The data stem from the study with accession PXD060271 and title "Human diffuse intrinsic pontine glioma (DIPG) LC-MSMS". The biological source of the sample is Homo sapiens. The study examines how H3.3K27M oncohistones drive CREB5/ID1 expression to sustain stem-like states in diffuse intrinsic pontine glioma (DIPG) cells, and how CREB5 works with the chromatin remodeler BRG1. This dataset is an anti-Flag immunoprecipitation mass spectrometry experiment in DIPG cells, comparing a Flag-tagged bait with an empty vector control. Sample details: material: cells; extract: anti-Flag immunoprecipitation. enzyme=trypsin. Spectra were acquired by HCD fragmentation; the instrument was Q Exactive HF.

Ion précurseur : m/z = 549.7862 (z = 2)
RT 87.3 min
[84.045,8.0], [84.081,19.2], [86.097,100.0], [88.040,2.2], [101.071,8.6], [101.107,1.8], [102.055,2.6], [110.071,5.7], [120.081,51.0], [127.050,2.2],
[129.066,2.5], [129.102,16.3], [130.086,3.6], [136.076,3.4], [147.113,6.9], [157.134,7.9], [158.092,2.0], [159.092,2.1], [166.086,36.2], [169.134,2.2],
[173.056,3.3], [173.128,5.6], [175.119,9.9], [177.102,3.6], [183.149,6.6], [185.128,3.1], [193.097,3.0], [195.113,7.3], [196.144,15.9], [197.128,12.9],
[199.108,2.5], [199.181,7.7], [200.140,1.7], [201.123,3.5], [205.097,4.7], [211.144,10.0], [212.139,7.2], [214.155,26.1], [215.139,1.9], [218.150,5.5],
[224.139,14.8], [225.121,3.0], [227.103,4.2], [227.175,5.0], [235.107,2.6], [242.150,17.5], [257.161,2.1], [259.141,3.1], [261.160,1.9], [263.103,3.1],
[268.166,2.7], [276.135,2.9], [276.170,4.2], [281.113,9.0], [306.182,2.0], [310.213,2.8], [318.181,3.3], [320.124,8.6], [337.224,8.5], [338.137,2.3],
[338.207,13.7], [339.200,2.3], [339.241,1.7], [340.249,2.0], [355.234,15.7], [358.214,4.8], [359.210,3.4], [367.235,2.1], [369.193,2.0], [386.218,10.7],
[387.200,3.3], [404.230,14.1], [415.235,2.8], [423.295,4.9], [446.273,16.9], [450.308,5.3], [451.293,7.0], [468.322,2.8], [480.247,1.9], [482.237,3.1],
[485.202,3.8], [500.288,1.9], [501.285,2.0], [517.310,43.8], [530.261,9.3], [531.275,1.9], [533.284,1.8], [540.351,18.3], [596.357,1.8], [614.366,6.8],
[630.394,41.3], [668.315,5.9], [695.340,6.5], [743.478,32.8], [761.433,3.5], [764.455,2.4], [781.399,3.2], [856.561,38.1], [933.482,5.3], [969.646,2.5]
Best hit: KFQPLFGDF
Estimated probability: 99%
Other possibilities: none found
Mods: none; Elemental formula: C55H75N11O13; Matched intensity: 38%; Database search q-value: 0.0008; From protein: Ribosome biogenesis regulatory protein homolog (RRS1, Q15050); Protein's organism: Homo sapiens; Observed mass: 1097.558 Da; Peptide ends: one end was not made by the enzyme
Fragment annotation: 84.045 is immonium Q-NH3; 84.081 is immonium K-NH3; 86.097 is immonium L/I; 88.040 is immonium D; 101.071 is immonium Q; 101.107 is a1; 120.081 is immonium F; 166.086 is y1; 259.141 is b2-NH3; 263.103 is y2-H2O; 276.170 is b2; 281.113 is y2; 318.181 is internal-LFG; 320.124 is y3-H2O; 338.137 is y3; 358.214 is internal-PLF; 386.218 is b3-H2O; 387.200 is b3-NH3; 404.230 is b3; 415.235 is internal-PLFG; 485.202 is y4; 501.285 is b4; 530.261 is internal-PLFGD; 596.357 is b5-H2O; 614.366 is b5; 695.340 is y6; 761.433 is b6; 933.482 is b8